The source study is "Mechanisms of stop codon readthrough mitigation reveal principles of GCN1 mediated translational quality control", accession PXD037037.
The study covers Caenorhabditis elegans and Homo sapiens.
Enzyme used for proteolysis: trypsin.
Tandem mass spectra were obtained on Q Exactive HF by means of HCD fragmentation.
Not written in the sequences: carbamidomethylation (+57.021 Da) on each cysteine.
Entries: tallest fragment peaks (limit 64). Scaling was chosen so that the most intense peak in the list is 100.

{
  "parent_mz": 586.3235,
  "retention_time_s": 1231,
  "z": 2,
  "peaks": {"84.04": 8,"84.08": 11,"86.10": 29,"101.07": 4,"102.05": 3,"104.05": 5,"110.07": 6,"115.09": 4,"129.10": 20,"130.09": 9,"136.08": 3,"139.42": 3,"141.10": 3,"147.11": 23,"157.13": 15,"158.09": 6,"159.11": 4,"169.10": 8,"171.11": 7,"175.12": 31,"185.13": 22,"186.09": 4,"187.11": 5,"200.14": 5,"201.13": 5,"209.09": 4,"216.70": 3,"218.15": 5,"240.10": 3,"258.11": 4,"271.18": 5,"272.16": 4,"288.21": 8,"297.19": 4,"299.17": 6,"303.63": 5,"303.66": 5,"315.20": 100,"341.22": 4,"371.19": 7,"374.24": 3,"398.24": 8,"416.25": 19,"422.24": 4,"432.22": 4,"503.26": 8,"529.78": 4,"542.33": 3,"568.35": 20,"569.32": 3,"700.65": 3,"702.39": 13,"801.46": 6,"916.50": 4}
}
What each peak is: 84.04 (Imm-E-H2O) | 86.10 (Imm-L/I) | 102.05 (Imm-E) | 157.13 (a2) | 158.09 (y1-NH3) | 175.12 (y1) | 185.13 (b2) | 258.11 (AAD internal) | 271.18 (GK[+14.0157]A internal) | 371.19 (b4) | 432.22 (y4) | 503.26 (y5) | 529.78 (y11^2) | 702.39 (y7) | 801.46 (y8) | 916.50 (y9)
Sequence: LAADVGK[+14.0157]AGAER (confidence 0.90)
Mods: methylation on K7 | Molecular formula: C49H86N16O17 | Calculated monoisotopic mass: 1170.6357 Da | Backbone bonds with an ion: 8 of 11 | Protein match: ADP/ATP translocase 2 (SLC25A5, P05141) | Protein's organism: Homo sapiens | Residues whose order the peaks leave open: G6-K7, G9-E11